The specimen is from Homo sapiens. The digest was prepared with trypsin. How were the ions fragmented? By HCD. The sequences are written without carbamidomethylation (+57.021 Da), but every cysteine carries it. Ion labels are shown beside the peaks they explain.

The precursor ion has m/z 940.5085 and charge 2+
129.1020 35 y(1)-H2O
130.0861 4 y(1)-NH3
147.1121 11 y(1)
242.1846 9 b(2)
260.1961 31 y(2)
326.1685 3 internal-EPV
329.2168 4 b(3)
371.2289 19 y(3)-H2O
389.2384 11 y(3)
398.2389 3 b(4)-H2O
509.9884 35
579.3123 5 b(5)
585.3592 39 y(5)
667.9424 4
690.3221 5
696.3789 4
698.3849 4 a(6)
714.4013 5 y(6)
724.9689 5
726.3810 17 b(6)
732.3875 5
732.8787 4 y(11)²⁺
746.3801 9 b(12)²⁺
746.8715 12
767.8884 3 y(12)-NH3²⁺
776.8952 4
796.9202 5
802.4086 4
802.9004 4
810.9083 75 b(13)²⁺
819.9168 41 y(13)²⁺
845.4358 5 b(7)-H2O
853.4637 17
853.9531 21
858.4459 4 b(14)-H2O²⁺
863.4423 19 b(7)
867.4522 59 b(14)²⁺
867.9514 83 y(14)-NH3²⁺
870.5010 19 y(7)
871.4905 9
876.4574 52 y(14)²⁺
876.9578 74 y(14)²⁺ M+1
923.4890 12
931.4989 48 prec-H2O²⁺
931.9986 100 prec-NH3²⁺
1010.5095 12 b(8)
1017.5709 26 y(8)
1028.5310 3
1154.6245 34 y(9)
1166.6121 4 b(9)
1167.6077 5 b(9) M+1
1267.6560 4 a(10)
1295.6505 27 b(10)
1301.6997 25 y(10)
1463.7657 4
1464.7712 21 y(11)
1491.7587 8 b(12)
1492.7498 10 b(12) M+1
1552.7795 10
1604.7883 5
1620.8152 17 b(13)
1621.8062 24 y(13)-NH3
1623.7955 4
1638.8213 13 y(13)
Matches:
  KLSSYFHFREPVELK, probability 99%
Modifications: none
Chemical formula: C89H134N22O23
Precursor error: +1.7 ppm
Intensity explained: 86%
Taxon: Homo sapiens
Measured neutral mass: 1879.002 Da
Order taken from the database: P11-V12